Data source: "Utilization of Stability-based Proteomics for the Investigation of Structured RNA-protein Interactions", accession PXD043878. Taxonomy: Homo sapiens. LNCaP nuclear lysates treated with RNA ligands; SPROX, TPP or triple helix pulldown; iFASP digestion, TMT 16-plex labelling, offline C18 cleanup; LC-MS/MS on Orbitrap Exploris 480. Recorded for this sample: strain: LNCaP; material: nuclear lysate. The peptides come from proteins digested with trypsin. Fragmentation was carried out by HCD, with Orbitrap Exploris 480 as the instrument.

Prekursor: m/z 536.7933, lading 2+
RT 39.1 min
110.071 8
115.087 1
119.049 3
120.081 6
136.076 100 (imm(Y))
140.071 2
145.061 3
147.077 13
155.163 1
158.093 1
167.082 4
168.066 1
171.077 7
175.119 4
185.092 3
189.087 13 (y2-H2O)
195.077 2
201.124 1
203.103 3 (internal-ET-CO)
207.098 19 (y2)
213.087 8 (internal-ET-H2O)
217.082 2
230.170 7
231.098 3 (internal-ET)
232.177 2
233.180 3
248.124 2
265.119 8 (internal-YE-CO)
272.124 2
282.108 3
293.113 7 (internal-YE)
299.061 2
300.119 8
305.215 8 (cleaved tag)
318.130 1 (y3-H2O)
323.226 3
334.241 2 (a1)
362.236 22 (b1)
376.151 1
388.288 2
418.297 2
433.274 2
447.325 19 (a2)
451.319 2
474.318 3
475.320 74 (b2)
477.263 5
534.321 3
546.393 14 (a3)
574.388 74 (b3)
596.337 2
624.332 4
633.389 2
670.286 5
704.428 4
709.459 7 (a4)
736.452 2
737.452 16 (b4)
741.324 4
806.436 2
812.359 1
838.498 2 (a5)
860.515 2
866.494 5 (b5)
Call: (+304.21)-GLVYETS (strong, 85%)
Mods: a TMTpro tag on the N-terminus; Calculated monoisotopic mass: 1071.5773 Da; Intensity explained: 74%; Bond coverage: 5 of 6; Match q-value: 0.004; Source protein: Citrate synthase, mitochondrial (CS, O75390); Residues: 77-83; Species: Homo sapiens; Peptide ends: one end was not made by the enzyme; Residues whose order the peaks leave open: T6-S7